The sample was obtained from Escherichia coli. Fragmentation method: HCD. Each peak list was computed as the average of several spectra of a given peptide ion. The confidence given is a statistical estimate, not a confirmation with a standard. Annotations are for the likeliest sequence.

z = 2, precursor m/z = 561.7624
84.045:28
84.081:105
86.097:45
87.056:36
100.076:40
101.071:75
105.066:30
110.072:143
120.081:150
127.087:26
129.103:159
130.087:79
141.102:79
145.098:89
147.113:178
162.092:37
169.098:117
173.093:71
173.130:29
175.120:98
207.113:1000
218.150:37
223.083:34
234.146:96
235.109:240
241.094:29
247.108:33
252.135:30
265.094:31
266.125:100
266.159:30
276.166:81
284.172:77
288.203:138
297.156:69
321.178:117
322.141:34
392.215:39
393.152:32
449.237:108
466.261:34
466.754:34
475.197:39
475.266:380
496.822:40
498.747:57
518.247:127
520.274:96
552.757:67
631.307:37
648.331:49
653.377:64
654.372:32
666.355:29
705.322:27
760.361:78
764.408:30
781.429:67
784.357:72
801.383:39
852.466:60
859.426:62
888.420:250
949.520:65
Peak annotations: {"147.113": "y1 +K", "234.146": "y2 +S", "321.178": "y3 +S", "392.215": "y4 +A", "449.237": "y5 +G", "520.274": "y6 +A", "648.331": "y7 +Q", "801.383": "y8 +H[Oxidation]", "888.420": "y9 +S", "518.247": "y10 2+ +F", "235.109": "b2 +SF", "322.141": "b3 +S", "475.197": "b4 +H[Oxidation]", "129.103": "y1-H2O", "130.087": "y1-NH3", "631.307": "y7-NH3", "207.113": "a2", "552.757": "parent-H2O 2+", "223.083": "internal SH[Oxidation]-H2O", "241.094": "internal SH[Oxidation]", "84.045": "immonium Q-NH3", "84.081": "immonium K-NH3", "101.071": "immonium Q", "110.072": "immonium H", "120.081": "immonium F"}
Putative IDs:
1. SFSH[Oxidation]QAGASSK [confident]
Modified residues: oxidation on H4 | Calculated mass: 1121.5102 Da | Share of listed intensity explained: 57% | Bond coverage: 10 of 10 | Source protein: Small ribosomal subunit protein uS7 (rpsG, P02359) | Organism: Escherichia coli | Order not shown by the fragments: none